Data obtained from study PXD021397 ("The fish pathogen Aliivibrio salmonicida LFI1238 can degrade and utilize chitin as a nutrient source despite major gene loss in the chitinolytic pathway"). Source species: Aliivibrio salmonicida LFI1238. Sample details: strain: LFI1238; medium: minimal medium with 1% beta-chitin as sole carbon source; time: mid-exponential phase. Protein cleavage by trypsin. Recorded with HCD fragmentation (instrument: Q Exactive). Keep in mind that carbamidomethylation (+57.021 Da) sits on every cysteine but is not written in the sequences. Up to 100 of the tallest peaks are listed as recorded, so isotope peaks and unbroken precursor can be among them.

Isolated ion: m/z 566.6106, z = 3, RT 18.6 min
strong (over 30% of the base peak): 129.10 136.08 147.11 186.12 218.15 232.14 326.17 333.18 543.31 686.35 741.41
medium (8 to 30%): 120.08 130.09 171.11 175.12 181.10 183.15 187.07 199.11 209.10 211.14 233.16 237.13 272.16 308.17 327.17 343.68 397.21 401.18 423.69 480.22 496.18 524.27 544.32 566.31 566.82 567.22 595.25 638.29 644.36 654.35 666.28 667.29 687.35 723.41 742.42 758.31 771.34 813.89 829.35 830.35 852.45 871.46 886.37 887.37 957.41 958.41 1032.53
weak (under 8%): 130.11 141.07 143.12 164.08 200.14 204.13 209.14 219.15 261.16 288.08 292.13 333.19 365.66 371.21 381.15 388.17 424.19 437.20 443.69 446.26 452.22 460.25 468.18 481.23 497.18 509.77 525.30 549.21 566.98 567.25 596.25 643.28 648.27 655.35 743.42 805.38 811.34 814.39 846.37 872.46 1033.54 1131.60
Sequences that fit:
1. AN[+0.9840]GDAHVYQPTPIDAK [fairly confident]
Modifications: deamidation on N2; Calculated monoisotopic mass: 1696.8057 Da; Explained intensity: 62%; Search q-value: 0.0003; Protein's organism: Aliivibrio salmonicida; Precursor neutral mass: 1696.810 Da; Stretches of unproven order: G3-H6
Fragment assignments:
543.31 y5
129.10 y1-H2O
218.15 y2
741.41 y7
326.17 int(PID)
136.08 Imm-Y
147.11 y1
333.18 y3
544.32 y5 13C
829.35 b8
171.11 int(PT-CO)
666.28 b7
742.42 y7 13C
183.15 int(PI-CO)
957.41 b9
130.09 y1-NH3
187.07 b2
199.11 int(PT)
397.21 int(PIDA)
1032.53 y9
181.10 int(PT-H2O)
723.41 y7-H2O
852.45 y8-NH3
209.10 int(AH)
237.13 int(HV)
638.29 a7
667.29 b7 13C
830.35 b8 13C
327.17 int(PID) 13C
958.41 b9 13C
813.89 y15 2+
211.14 int(PI)
308.17 int(AHV)
644.36 y6
524.27 int(PTPID)
272.16 y5 2+
288.08 int(N[+0.9840]GD)
525.30 y5-H2O
549.21 b6-H2O
200.14 y2-H2O
381.15 int(GDAH)
1131.60 y10
648.27 b7-H2O
743.42 y7 13C2
805.38 y15-NH3 2+
219.15 y2 13C
1033.54 y9 13C
209.14 int(HV-CO)
292.13 int(YQ)
811.34 b8-H2O
371.21 y7 2+
446.26 y4
130.11 y1-H2O 13C
814.39 y15 2+ 13C